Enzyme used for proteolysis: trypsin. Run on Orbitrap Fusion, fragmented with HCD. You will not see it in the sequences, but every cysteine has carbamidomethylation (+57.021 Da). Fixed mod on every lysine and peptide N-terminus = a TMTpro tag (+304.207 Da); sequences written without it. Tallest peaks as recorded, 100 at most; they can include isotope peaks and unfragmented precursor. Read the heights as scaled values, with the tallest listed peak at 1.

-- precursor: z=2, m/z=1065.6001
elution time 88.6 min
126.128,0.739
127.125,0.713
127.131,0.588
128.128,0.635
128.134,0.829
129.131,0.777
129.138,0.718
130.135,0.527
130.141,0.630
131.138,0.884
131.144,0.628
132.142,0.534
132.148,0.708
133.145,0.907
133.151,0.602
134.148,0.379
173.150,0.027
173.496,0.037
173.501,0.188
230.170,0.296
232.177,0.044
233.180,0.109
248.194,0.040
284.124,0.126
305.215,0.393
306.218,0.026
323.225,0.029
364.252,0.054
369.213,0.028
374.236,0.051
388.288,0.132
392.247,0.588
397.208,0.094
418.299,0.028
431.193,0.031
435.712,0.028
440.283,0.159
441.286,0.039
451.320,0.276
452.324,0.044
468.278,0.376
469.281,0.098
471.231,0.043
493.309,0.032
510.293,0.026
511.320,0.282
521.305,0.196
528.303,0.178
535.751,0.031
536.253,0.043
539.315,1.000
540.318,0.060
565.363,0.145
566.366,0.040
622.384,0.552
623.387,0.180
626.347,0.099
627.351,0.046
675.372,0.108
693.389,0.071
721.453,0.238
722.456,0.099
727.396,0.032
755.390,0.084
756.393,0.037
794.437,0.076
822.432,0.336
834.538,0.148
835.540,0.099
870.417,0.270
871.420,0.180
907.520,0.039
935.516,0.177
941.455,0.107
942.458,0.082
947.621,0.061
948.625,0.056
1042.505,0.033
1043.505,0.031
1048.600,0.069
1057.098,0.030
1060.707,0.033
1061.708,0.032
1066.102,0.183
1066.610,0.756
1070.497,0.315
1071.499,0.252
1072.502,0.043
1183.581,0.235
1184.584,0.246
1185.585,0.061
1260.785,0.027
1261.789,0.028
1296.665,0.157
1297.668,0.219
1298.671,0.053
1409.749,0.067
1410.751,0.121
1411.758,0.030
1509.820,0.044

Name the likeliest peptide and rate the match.
YASEDAELLLVGNK (prob. 99%)

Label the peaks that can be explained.
mz,ion
126.128,reporter ion
127.125,reporter ion
127.131,reporter ion
128.128,reporter ion
128.134,reporter ion
129.131,reporter ion
129.138,reporter ion
130.135,reporter ion
130.141,reporter ion
131.138,reporter ion
131.144,reporter ion
132.142,reporter ion
132.148,reporter ion
133.145,reporter ion
133.151,reporter ion
134.148,reporter ion
305.215,whole tag
306.218,whole tag M+1
440.283,a1
441.286,a1 M+1
451.320,y1
452.324,y1 M+1
468.278,b1
469.281,b1 M+1
511.320,a2
521.305,b2-18
539.315,b2
540.318,b2 M+1
565.363,y2
566.366,y2 M+1
622.384,y3
623.387,y3 M+1
626.347,b3
627.351,b3 M+1
721.453,y4
722.456,y4 M+1
727.396,a4
755.390,b4
756.393,b4 M+1
834.538,y5
835.540,y5 M+1
870.417,b5
871.420,b5 M+1
941.455,b6
942.458,b6 M+1
947.621,y6
948.625,y6 M+1
1042.505,a7
1043.505,a7 M+1
1060.707,y7
1061.708,y7 M+1
1070.497,b7
1071.499,b7 M+1
1072.502,b7 M+2
1183.581,b8
1184.584,b8 M+1
1185.585,b8 M+2
1260.785,y9
1261.789,y9 M+1
1296.665,b9
1297.668,b9 M+1
1298.671,b9 M+2
1409.749,b10